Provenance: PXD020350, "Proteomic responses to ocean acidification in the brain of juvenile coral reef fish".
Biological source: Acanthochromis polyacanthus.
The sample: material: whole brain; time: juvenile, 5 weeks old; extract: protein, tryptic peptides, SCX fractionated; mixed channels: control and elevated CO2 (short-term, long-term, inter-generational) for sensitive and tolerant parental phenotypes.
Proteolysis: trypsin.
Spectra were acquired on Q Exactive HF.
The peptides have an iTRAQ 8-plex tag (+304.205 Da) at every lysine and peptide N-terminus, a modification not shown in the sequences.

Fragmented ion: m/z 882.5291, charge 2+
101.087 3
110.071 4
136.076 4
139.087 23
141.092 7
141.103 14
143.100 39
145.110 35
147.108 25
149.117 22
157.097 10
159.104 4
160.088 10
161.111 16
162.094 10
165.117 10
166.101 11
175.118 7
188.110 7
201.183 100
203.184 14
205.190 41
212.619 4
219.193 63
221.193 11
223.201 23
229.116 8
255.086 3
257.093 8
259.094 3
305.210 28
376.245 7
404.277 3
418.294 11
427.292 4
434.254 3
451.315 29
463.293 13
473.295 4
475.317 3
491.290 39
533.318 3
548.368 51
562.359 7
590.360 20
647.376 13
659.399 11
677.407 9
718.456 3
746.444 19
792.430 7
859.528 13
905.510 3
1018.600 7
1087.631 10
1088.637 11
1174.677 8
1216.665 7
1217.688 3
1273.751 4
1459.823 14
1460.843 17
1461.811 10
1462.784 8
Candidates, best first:
1. WVGVILDEPK [firm, 99%]
Molecular formula: C69[13C]14H134N18[15N]2O21
Precursor mass error: -0.4 ppm
Explained intensity: 33%
Bonds covered: 9 of 9
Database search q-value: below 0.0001
Stretches of unproven order: none
Identified fragments: tag ion (305.210); y(1) (451.315); a(1) (463.293); b(1) (491.290); y(2) (548.368); a(2) (562.359); b(2) (590.360); b(3) (647.376); y(3)-H2O (659.399); y(3) (677.407); b(4) (746.444); y(4) (792.430); b(5) (859.528); y(5) (905.510); y(6) (1018.600); b(7) (1087.631); b(7) iso1 (1088.637); y(8) (1174.677); b(8) (1216.665); y(9) (1273.751)